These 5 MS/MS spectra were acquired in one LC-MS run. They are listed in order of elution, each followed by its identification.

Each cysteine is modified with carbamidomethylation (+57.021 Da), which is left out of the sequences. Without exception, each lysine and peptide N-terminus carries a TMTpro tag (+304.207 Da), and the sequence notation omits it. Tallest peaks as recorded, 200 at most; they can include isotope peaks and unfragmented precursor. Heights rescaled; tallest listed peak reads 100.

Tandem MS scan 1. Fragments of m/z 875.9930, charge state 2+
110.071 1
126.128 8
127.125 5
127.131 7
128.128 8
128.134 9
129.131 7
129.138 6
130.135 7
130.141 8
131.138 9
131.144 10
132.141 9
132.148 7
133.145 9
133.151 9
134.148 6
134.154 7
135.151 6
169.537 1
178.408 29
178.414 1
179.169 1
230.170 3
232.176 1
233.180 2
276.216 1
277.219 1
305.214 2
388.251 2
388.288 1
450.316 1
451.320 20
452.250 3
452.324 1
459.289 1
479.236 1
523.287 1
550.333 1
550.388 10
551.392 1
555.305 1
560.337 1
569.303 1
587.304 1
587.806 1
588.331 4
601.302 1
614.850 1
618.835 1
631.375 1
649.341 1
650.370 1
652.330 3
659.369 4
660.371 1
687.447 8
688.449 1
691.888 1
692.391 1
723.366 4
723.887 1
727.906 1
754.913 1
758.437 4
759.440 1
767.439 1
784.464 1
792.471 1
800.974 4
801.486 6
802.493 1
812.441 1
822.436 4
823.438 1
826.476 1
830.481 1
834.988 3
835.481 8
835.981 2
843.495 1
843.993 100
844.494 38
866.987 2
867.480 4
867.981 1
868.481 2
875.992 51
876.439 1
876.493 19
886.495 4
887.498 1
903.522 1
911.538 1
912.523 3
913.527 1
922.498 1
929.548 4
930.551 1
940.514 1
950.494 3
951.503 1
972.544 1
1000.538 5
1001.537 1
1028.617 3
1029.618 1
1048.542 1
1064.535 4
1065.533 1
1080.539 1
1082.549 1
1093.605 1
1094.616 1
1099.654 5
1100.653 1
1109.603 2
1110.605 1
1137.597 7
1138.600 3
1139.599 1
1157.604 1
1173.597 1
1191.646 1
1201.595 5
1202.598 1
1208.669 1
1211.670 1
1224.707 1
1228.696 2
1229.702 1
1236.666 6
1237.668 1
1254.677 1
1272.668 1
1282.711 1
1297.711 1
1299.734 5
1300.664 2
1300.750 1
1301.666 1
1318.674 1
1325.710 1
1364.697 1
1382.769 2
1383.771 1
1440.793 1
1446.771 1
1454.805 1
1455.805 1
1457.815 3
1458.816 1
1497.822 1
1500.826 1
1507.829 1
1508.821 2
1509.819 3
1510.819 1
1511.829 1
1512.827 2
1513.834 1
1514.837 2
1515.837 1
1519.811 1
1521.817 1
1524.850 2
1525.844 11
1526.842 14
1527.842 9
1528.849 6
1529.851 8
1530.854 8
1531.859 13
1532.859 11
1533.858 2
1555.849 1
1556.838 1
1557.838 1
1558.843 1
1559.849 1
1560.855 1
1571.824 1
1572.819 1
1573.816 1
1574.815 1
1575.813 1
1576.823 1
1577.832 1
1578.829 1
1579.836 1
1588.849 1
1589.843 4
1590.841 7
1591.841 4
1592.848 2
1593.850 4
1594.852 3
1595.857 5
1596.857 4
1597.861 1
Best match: M(+15.99)AEAVQNHVK
Match confidence: very high, 99%
Marked peaks: 110.071: imm H, 126.128: reporter, 127.125: reporter, 127.131: reporter, 128.128: reporter, 128.134: reporter, 129.131: reporter, 129.138: reporter, 130.135: reporter, 130.141: reporter, 131.138: reporter, 131.144: reporter, 132.141: reporter, 132.148: reporter, 133.145: reporter, 133.151: reporter, 134.148: reporter, 134.154: reporter, 135.151: reporter, 305.214: intact tag, 451.320: y1, 452.250: b1, 452.324: y1 iso1, 459.289: b2-CH4SO, 479.236: int(VQNH), 523.287: b2, 550.333: y7²⁺, 550.388: y2, 551.392: y2 iso1, 588.331: b3-CH4SO, 601.302: b8²⁺, 614.850: y8²⁺, 650.370: y9²⁺, 652.330: b3, 659.369: b4-CH4SO, 660.371: b4-CH4SO iso1, 687.447: y3, 688.449: y3 iso1, 723.366: b4, 758.437: b5-CH4SO, 759.440: b5-CH4SO iso1, 784.464: y4-NH3, 801.486: y4, 802.493: y4 iso1, 822.436: b5, 823.438: b5 iso1, 843.993: parent-CH4SO²⁺, 844.494: parent-CH4SO²⁺ iso1, 866.987: parent-H2O²⁺, 867.480: parent-NH3²⁺, 867.981: parent-NH3²⁺ iso1, 875.992: parent²⁺, 876.493: parent²⁺ iso1, 886.495: b6-CH4SO, 887.498: b6-CH4SO iso1, 912.523: y5-NH3, 913.527: y5-NH3 iso1, 922.498: a6, 929.548: y5, 930.551: y5 iso1, 950.494: b6, 951.503: b6 iso1, 1000.538: b7-CH4SO, 1001.537: b7-CH4SO iso1, 1028.617: y6, 1029.618: y6 iso1, 1064.535: b7, 1065.533: b7 iso1, 1099.654: y7, 1100.653: y7 iso1, 1137.597: b8-CH4SO, 1138.600: b8-CH4SO iso1, 1139.599: b8-CH4SO iso2, 1173.597: a8, 1201.595: b8, 1202.598: b8 iso1, 1211.670: y8-NH3, 1228.696: y8, 1229.702: y8 iso1, 1236.666: b9-CH4SO, 1237.668: b9-CH4SO iso1, 1272.668: a9, 1282.711: y9-NH3, 1299.734: y9, 1300.664: b9, 1301.666: b9 iso1

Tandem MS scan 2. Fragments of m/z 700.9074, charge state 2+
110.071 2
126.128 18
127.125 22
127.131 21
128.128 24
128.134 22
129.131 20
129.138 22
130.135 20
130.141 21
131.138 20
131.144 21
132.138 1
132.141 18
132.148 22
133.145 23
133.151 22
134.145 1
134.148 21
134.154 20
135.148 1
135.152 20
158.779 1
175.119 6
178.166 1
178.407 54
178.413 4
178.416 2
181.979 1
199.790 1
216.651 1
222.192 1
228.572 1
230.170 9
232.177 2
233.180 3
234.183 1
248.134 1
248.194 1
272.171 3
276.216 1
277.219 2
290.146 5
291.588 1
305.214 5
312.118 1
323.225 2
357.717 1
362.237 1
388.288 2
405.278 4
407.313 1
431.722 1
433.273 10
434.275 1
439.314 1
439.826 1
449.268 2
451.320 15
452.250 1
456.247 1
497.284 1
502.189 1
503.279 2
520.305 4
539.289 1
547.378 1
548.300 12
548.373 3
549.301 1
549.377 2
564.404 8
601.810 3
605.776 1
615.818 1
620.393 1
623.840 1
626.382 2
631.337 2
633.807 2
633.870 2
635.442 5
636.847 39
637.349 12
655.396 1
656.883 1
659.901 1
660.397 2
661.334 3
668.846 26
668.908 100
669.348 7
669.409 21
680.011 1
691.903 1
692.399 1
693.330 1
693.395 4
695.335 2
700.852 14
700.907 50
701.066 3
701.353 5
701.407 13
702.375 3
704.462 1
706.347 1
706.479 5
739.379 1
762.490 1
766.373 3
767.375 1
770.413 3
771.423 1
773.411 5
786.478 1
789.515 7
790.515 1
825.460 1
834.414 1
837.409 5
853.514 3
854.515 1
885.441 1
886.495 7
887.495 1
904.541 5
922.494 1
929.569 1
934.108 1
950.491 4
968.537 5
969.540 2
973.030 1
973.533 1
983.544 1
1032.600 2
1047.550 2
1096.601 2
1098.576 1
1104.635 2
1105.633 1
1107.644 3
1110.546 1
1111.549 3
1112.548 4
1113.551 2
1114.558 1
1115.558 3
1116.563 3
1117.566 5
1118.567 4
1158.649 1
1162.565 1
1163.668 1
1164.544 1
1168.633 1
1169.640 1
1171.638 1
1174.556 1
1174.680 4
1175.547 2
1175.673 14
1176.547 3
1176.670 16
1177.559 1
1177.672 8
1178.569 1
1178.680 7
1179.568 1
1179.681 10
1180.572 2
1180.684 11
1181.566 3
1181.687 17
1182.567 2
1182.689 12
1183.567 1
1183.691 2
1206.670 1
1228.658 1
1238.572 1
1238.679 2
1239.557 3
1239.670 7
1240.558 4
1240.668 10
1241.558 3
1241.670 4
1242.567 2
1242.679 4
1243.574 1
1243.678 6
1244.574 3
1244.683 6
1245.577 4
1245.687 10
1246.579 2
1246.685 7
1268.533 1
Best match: QDM(+15.99)AALK
Match confidence: high, 90%
Marked peaks: 126.128: reporter, 127.125: reporter, 127.131: reporter, 128.128: reporter, 128.134: reporter, 129.131: reporter, 129.138: reporter, 130.135: reporter, 130.141: reporter, 131.138: reporter, 131.144: reporter, 132.138: reporter, 132.141: reporter, 132.148: reporter, 133.145: reporter, 133.151: reporter, 134.145: reporter, 134.148: reporter, 134.154: reporter, 135.148: reporter, 135.152: reporter, 305.214: intact tag, 405.278: a1, 433.273: b1, 434.275: b1 iso1, 451.320: y1, 520.305: a2, 547.378: y2-NH3, 548.300: b2, 549.301: b2 iso1, 564.404: y2, 631.337: b3-CH4SO, 635.442: y3, 668.908: parent-CH4SO²⁺, 669.409: parent-CH4SO²⁺ iso1, 691.903: parent-H2O²⁺, 692.399: parent-NH3²⁺, 695.335: b3, 700.907: parent²⁺, 701.407: parent²⁺ iso1, 702.375: b4-CH4SO, 706.479: y4, 766.373: b4, 767.375: b4 iso1, 773.411: b5-CH4SO, 789.515: y5-CH4SO, 790.515: y5-CH4SO iso1, 837.409: b5, 853.514: y5, 854.515: y5 iso1, 886.495: b6-CH4SO, 887.495: b6-CH4SO iso1, 904.541: y6-CH4SO, 922.494: a6, 950.491: b6, 968.537: y6, 969.540: y6 iso1

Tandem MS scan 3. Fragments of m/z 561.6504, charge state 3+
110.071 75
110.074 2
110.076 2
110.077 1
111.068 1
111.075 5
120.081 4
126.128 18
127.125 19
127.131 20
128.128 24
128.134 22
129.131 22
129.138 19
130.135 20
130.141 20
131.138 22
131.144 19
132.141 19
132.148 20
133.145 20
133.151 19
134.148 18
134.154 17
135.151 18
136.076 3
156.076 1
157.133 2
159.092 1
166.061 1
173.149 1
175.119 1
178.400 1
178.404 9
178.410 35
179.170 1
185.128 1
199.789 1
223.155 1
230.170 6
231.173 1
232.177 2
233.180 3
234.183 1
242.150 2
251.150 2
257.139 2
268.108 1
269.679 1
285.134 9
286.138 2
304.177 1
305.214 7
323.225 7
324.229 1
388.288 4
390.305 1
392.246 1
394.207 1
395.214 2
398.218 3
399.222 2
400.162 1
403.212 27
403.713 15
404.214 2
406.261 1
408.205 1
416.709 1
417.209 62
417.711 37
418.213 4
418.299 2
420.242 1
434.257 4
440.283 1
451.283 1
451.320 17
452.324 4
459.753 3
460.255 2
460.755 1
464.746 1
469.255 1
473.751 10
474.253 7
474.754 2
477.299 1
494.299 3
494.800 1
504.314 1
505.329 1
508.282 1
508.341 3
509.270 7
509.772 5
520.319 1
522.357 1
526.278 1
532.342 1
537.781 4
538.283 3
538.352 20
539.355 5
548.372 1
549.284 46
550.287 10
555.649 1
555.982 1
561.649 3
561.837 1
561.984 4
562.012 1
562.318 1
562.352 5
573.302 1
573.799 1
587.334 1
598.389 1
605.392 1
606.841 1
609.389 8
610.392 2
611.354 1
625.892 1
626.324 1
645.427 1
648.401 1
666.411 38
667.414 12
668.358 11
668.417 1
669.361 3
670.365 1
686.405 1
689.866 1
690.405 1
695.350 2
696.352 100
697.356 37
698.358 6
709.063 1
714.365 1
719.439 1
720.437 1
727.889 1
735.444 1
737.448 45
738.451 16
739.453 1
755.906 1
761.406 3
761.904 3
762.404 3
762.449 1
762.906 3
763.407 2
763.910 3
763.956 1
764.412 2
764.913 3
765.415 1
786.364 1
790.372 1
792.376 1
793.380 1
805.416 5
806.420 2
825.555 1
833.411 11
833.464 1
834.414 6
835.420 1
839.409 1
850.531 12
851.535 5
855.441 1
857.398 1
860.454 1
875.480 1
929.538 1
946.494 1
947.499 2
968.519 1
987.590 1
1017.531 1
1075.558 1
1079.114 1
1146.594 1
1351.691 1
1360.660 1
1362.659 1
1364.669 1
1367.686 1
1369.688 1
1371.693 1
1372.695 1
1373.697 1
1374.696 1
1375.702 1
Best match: EDFHLAGASK
Match confidence: very high, 99%
Marked peaks: 110.071: imm H, 120.081: imm F, 126.128: reporter, 127.125: reporter, 127.131: reporter, 128.128: reporter, 128.134: reporter, 129.131: reporter, 129.138: reporter, 130.135: reporter, 130.141: reporter, 131.138: reporter, 131.144: reporter, 132.141: reporter, 132.148: reporter, 133.145: reporter, 133.151: reporter, 134.148: reporter, 134.154: reporter, 135.151: reporter, 157.133: int(LA-CO), 185.128: int(LA), 223.155: int(HL-CO), 242.150: int(LAG), 251.150: int(HL), 257.139: int(FH-CO), 269.679: y2²⁺, 285.134: int(FH), 286.138: int(FH) iso1, 305.214: intact tag, 398.218: int(FHL), 399.222: int(FHL) iso1, 400.162: int(DFH), 406.261: a1, 408.205: b4-H2O²⁺, 417.209: b4²⁺, 417.711: b4²⁺ iso1, 418.213: b4²⁺ iso2, 434.257: b1, 451.320: y1, 452.324: y1 iso1, 464.746: b5-H2O²⁺, 469.255: int(FHLA), 473.751: b5²⁺, 474.253: b5²⁺ iso1, 474.754: b5²⁺ iso2, 494.299: y7²⁺, 494.800: y7²⁺ iso1, 509.270: b6²⁺, 509.772: b6²⁺ iso1, 537.781: b7²⁺, 538.283: b7²⁺ iso1, 538.352: y2, 539.355: y2 iso1, 549.284: b2, 550.287: b2 iso1, 555.649: parent-H2O³⁺, 555.982: parent-H2O³⁺ iso1, 561.649: parent³⁺, 561.984: parent³⁺ iso1, 562.318: parent³⁺ iso2, 573.302: b8²⁺, 573.799: b8²⁺ iso1, 609.389: y3, 610.392: y3 iso1, 648.401: y4-H2O, 666.411: y4, 667.414: y4 iso1, 668.358: a3, 668.417: y4 iso2, 669.361: a3 iso1, 670.365: a3 iso2, 696.352: b3, 697.356: b3 iso1, 698.358: b3 iso2, 719.439: y5-H2O, 720.437: y5-H2O iso1, 737.448: y5, 738.451: y5 iso1, 739.453: y5 iso2, 805.416: a4, 806.420: a4 iso1, 833.411: b4, 834.414: b4 iso1, 835.420: b4 iso2, 850.531: y6, 851.535: y6 iso1, 946.494: b5, 987.590: y7, 1017.531: b6

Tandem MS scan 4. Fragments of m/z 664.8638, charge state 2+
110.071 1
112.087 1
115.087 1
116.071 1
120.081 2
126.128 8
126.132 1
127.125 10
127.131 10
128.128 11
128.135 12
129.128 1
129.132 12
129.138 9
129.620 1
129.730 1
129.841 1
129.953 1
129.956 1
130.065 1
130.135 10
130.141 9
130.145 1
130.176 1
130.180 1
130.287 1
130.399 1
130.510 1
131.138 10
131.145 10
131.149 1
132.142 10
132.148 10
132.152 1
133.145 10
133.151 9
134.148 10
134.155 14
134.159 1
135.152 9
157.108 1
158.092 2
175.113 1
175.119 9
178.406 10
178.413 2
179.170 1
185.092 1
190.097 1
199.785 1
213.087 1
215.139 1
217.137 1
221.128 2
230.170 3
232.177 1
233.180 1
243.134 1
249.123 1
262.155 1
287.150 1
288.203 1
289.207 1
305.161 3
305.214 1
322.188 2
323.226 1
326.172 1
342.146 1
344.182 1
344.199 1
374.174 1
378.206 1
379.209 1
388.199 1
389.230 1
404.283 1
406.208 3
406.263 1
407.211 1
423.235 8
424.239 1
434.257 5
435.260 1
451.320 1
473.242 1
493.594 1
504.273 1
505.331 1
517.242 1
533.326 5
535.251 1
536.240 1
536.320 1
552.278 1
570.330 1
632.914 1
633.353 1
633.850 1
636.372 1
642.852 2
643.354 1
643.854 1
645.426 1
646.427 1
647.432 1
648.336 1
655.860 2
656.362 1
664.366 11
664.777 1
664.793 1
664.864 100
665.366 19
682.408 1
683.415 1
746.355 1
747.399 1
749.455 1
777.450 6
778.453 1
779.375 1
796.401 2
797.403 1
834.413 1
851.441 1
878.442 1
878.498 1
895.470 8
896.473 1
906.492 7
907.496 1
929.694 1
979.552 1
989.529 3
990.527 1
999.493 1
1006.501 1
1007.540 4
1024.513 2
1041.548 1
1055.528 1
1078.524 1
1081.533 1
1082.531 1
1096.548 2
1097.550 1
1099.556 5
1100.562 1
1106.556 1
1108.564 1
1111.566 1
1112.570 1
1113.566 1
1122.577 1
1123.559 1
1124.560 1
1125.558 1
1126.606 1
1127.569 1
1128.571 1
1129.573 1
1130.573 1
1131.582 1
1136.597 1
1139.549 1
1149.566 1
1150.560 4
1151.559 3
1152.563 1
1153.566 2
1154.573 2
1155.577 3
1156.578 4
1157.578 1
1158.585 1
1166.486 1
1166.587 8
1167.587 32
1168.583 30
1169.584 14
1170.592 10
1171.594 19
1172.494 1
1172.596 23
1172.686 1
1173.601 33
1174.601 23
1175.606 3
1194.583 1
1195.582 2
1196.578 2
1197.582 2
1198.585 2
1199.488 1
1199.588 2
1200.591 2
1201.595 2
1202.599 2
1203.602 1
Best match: EVMLETFR
Match confidence: very high, 99%
Marked peaks: 112.087: imm R-NH3, 120.081: imm F, 126.128: reporter, 126.132: reporter, 127.125: reporter, 127.131: reporter, 128.128: reporter, 128.135: reporter, 129.128: reporter, 129.132: reporter, 129.138: reporter, 130.135: reporter, 130.141: reporter, 130.145: reporter, 131.138: reporter, 131.145: reporter, 131.149: reporter, 132.142: reporter, 132.148: reporter, 132.152: reporter, 133.145: reporter, 133.151: reporter, 134.148: reporter, 134.155: reporter, 134.159: reporter, 135.152: reporter, 157.108: y1-H2O, 158.092: y1-NH3, 175.119: y1, 305.161: y2-NH3, 305.214: intact tag, 322.188: y2, 326.172: int(LET-H2O), 344.182: int(LET), 344.199: int(VML), 374.174: int(MLE), 406.208: y3-NH3, 406.263: a1, 407.211: y3-NH3 iso1, 423.235: y3, 424.239: y3 iso1, 434.257: b1, 435.260: b1 iso1, 473.242: int(VMLE), 505.331: a2, 533.326: b2, 535.251: y4-NH3, 552.278: y4, 636.372: a3, 648.336: y5-NH3, 655.860: parent-H2O²⁺, 656.362: parent-H2O²⁺ iso1, 664.864: parent²⁺, 665.366: parent²⁺ iso1, 749.455: a4, 777.450: b4, 778.453: b4 iso1, 779.375: y6-NH3, 796.401: y6, 797.403: y6 iso1, 878.442: y7-NH3, 878.498: a5, 895.470: y7, 896.473: y7 iso1, 906.492: b5, 907.496: b5 iso1, 979.552: a6, 989.529: b6-H2O, 990.527: b6-H2O iso1, 1007.540: b6, 1136.597: b7-H2O

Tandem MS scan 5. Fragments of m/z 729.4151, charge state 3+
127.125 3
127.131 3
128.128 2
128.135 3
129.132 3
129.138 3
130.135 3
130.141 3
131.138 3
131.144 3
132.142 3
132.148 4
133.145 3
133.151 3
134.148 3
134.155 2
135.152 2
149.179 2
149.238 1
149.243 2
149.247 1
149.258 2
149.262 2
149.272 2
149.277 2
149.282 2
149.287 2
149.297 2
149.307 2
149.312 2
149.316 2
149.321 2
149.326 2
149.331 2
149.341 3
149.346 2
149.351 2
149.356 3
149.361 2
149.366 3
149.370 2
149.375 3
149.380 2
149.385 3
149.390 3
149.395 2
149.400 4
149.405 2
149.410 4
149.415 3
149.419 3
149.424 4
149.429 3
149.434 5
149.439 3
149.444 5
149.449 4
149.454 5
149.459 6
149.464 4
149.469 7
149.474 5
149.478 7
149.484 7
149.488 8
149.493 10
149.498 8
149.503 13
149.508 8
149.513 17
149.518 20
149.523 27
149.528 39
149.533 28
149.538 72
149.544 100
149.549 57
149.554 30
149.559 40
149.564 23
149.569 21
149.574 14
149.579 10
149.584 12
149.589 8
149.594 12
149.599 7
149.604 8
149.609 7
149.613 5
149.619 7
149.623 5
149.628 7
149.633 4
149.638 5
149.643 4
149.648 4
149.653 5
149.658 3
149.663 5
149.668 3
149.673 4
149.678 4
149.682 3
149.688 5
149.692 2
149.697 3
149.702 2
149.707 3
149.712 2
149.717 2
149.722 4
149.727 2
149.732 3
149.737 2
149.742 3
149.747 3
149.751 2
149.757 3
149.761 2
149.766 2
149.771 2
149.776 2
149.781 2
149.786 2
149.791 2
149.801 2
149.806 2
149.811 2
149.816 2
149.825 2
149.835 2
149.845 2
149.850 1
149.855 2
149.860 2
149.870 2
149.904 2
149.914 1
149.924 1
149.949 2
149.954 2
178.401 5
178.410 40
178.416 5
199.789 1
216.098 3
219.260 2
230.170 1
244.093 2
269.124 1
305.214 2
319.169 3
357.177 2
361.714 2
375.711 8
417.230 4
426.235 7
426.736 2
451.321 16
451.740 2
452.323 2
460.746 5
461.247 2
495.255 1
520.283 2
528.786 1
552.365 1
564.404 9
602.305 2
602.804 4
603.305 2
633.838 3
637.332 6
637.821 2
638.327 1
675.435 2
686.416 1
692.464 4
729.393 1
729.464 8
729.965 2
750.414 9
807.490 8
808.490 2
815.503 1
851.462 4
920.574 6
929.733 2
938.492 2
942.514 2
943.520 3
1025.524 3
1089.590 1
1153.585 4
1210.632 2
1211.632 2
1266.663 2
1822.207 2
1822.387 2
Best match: M(+15.99)ANITSSQILDQLK
Match confidence: high, 90%
Marked peaks: 127.125: reporter, 127.131: reporter, 128.128: reporter, 128.135: reporter, 129.132: reporter, 129.138: reporter, 130.135: reporter, 130.141: reporter, 131.138: reporter, 131.144: reporter, 132.142: reporter, 132.148: reporter, 133.145: reporter, 133.151: reporter, 134.148: reporter, 134.155: reporter, 135.152: reporter, 305.214: intact tag, 451.321: y1, 452.323: y1 iso1, 564.404: y2, 637.332: b3, 675.435: y3-NH3, 686.416: b4-CH4SO, 692.464: y3, 750.414: b4, 807.490: y4, 808.490: y4 iso1, 851.462: b5, 920.574: y5, 938.492: b6, 1025.524: b7, 1089.590: b8-CH4SO, 1153.585: b8, 1266.663: b9

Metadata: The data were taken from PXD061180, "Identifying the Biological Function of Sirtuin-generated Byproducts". The analysed material came from Homo sapiens. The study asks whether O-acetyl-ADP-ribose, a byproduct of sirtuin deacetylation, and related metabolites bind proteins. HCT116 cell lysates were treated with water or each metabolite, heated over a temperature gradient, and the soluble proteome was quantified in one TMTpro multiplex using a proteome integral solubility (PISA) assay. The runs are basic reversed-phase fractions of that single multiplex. Conditions of this sample: strain: HCT116; material: cell lysate; extract: soluble fraction after 48-58 °C heat gradient; multiplexed treatments: water control, O-acetyl-ADP-ribose, ADP-ribose, nicotinamide, NAD, AMP (1 mM each). The sample was digested using trypsin. Fragmentation: HCD; instrument: Orbitrap Fusion Lumos.